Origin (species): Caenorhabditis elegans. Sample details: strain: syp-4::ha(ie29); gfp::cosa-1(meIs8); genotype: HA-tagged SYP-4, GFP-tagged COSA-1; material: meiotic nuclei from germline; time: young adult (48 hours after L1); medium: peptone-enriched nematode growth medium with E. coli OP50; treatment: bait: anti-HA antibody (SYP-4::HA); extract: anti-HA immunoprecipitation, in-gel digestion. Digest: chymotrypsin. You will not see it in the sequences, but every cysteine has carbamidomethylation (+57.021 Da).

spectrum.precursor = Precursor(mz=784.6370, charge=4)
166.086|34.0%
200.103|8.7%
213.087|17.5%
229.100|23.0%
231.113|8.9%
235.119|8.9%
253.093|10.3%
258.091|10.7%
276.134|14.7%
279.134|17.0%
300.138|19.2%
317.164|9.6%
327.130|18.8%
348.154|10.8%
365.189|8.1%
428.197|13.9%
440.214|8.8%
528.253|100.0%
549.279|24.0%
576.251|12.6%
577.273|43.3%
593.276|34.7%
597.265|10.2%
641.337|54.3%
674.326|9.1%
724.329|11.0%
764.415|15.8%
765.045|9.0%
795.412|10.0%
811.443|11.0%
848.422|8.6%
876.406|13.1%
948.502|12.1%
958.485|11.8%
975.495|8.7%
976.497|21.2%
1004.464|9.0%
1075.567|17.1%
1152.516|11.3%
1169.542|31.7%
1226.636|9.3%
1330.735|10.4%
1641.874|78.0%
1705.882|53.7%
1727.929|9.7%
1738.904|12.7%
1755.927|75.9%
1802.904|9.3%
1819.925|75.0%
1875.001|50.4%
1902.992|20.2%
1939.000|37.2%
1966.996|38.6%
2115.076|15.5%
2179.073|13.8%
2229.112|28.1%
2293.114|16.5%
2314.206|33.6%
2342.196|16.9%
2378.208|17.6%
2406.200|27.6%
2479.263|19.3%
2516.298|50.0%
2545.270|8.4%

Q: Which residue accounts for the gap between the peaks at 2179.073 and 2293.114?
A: With a residue mass of 114.043, asparagine (N) matches the gap of 114.041.

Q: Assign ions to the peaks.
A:
| m/z | ion |
|---|---|
| 528.25 | b5 |
| 1641.87 | b15-CH4SO |
| 1755.93 | b16-CH4SO |
| 1819.93 | b16 |
| 641.34 | b6 |
| 1705.88 | b15 |
| 577.27 | int PDNLH |
| 1967.00 | b17 |
| 1939.00 | a17 |
| 593.28 | y5 |
| 166.09 | y1 |
| 1169.54 | y10 |
| 2229.11 | b20-CH4SO |
| 2406.20 | b21 |
| 229.10 | int PM |
| 976.50 | b9 |
| 1902.99 | b17-CH4SO |
| 2479.26 | b22-CH4SO |
| 300.14 | int PMA |
| 327.13 | int PDN |
| 2378.21 | a21 |
| 213.09 | int PD |
| 1075.57 | b10 |
| 2342.20 | b21-CH4SO |
| 2293.11 | b20 |
| 2115.08 | b19-CH4SO |
| 276.13 | y2-H2O |
| 428.20 | int PMAQ |
| 2179.07 | b19 |
| 576.25 | y5-NH3 |
| 948.50 | a9 |
| 958.49 | b9-H2O |
| 1152.52 | y10-NH3 |
| 348.15 | y3-NH3 |
| 1330.74 | b12 |
| 1802.90 | b16-NH3 |
| 674.33 | int PDNLHP |
| 765.05 | b20+++ |
| 235.12 | int HP |
| 440.21 | int PDNL |
| 200.10 | int AQ |
| 975.50 | b17-NH3++ |
| 848.42 | b22+++ |

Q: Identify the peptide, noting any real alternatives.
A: NARADLPTHVVRM[Oxidation]LDNFPDNLHPMAQF [0.99]

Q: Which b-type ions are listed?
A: b5, b6, b9, b10, b12, b15, b16, b17, b19, b20, b21 and b22.

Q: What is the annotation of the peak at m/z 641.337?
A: The signal at m/z 641.337 is annotated b6: the first 6 residues (NARADL), charge 1+.